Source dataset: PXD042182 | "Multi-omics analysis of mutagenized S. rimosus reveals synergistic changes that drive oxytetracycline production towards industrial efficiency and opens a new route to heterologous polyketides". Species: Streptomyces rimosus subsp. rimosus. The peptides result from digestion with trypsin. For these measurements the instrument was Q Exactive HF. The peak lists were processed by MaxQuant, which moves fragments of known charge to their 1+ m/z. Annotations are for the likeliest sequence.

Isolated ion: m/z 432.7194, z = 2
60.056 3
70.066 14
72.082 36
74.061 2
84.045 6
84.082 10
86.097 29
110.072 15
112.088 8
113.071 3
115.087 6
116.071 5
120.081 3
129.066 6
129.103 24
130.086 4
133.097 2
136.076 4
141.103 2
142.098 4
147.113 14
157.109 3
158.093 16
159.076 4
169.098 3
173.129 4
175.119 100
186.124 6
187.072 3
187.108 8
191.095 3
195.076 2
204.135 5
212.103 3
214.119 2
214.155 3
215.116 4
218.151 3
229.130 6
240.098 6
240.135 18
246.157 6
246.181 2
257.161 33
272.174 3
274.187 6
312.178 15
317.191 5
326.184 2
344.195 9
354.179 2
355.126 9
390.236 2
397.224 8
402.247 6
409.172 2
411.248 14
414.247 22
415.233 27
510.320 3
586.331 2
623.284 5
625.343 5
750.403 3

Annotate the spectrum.
175.119 → y1 +R
312.178 → y2 +H
411.248 → y3 +V
510.320 → y4 +V
625.343 → y5 +D
240.098 → b2 +(pyro)-QQ
355.126 → b3 +D
157.109 → y1-H2O
158.093 → y1-NH3
84.045 → a1
212.103 → a2
72.082 → immonium V
110.072 → immonium H
112.088 → immonium R-NH3

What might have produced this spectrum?
(pyro)-QQDVVHR, almost certain

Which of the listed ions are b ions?
b2 and b3.

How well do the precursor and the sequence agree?
The m/z calculates to 432.7198, so the error is -0.8 ppm.

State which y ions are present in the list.
y1, y2, y3, y4 and y5.